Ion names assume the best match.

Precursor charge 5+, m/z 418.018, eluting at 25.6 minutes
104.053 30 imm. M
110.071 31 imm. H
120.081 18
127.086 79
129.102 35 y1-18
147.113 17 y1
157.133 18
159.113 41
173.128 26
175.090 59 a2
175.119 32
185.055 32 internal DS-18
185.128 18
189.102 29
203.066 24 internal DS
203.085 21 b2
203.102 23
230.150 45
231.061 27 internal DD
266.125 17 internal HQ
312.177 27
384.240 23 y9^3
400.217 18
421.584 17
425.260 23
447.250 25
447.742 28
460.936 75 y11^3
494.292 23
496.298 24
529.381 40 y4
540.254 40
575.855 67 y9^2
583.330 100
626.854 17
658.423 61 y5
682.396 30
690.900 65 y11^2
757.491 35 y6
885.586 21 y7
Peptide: AMDDSSVTEHQKVELLRK
Est. probability: 90%
Mods: none | Formula: C87H148N26O31S | Theoretical neutral mass: 2085.0525 Da | Bonds covered: 8 of 17 | From protein: Carnitine O-acetyltransferase (CRAT, P43155) | Protein positions: 481-498 | Protein's organism: Homo sapiens | Order taken from the database: A1-M2, D3-V7, T8-E9, H10-Q11, L15-R17

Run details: This one is from Homo sapiens. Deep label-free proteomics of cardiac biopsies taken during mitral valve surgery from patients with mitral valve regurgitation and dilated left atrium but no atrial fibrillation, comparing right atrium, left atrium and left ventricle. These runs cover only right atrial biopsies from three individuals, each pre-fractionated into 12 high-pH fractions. The sample: material: right atrium biopsy; clinical group: mitral valve regurgitation; fraction: 4. The peptides come from proteins digested with trypsin. MS/MS on Q Exactive, fragmentation by HCD.